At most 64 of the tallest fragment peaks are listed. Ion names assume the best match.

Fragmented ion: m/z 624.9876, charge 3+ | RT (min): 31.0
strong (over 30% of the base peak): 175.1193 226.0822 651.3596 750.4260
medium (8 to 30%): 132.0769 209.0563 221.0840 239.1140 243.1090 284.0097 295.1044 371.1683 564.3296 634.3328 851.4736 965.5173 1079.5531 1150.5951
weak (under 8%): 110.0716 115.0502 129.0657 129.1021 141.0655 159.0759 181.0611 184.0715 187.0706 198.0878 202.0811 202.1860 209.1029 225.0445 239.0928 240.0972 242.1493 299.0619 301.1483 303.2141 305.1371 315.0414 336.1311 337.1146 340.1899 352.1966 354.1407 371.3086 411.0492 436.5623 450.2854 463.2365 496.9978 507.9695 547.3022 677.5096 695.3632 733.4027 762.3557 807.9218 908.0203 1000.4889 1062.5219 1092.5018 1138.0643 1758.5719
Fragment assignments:
Imm-H 110.0716
y1+ 175.1193
int(SN-H2O) 184.0715
int(SN) 202.0811
int(HA) 209.1029
b2-NH3+ 226.0822
int(TH) 239.1140
int(QI) 242.1493
b2+ 243.1090
int(VSN) 301.1483
y2+ 303.2141
int(ITH) 352.1966
b3-NH3+ 354.1407
b3+ 371.1683
y3+ 450.2854
y4-NH3+ 547.3022
y4+ 564.3296
y5-NH3+ 634.3328
y5+ 651.3596
y6-NH3+ 733.4027
y6+ 750.4260
y7+ 851.4736
y8+ 965.5173
y9+ 1079.5531
y10+ 1150.5951
Call: NQQITHANNTVSNFKR via the M+1 peak
Probability correct: 90%
Other contenders: none found
Matched intensity: 65%
Cleavages seen: 12 of 15
Protein: Heat shock protein 105 kDa (HSPH1, Q92598)
Residues: 54-69
Neutral mass: 1871.941 Da (M+1 peak)
Residues the ladder does not order: N1-Q2, I4-H6

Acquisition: The biological material was derived from Homo sapiens. The peptides result from digestion with trypsin. Fragmentation = HCD.